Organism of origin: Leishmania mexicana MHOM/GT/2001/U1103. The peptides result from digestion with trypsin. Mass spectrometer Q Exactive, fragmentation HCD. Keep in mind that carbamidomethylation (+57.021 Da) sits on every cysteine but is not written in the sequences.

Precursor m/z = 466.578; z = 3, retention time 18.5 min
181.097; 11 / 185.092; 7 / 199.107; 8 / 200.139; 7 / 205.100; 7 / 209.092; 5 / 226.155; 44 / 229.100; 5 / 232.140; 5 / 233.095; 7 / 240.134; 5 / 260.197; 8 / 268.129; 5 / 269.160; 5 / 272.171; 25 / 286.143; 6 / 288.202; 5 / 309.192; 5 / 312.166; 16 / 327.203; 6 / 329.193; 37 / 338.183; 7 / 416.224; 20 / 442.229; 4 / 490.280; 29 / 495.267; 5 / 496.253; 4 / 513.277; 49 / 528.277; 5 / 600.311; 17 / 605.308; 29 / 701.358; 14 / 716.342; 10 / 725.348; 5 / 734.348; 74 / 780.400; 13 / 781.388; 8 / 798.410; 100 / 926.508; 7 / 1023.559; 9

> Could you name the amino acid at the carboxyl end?
Arginine, i.e. R.

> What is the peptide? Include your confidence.
  AAMTPKPTSPSPGR (near certain)

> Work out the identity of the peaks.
{"internal TP-18": 181.10, "internal SP": 185.09, "internal TP": 199.11, "internal MT-28": 205.10, "internal PK": 226.16, "y2": 232.14, "internal MT": 233.10, "internal TPK-18": 309.19, "y3-17": 312.17, "internal TPK": 327.20, "y3": 329.19, "y4": 416.22, "y5-18": 495.27, "y5-17": 496.25, "y5": 513.28, "y7": 701.36, "b8-18": 780.40, "b8-17": 781.39, "y9": 926.51, "y10": 1023.56}

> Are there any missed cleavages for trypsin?
No, none.

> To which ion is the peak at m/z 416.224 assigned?
The signal at m/z 416.224 is annotated y4: the last 4 residues (SPGR), charge 1+.